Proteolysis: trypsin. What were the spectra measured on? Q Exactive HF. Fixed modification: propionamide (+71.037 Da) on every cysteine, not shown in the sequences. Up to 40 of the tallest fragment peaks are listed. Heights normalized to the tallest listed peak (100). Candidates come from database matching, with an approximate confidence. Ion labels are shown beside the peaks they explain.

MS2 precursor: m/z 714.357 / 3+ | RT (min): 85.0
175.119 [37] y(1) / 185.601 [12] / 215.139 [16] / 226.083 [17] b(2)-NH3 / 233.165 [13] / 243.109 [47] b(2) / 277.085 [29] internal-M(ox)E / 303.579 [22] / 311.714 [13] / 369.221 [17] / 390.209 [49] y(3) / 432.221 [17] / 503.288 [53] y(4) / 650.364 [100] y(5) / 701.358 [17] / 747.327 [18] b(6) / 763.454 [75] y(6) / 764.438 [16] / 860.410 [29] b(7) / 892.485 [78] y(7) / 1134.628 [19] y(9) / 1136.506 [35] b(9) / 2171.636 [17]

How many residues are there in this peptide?
17 residues.

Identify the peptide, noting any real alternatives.
NQFIDELM(ox)ELEIFLSQR
Confidence: firm

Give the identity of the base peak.
The m/z 650.364 peak is y(5), meaning the last 5 residues (FLSQR), charge 1+.

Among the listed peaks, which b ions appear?
b2, b6, b7 and b9.

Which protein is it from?
CDK5 regulatory subunit associated protein 3 (CDK5RAP3, Q0VCV3), residues 350 to 366.

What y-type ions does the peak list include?
y1, y3, y4, y5, y6, y7 and y9.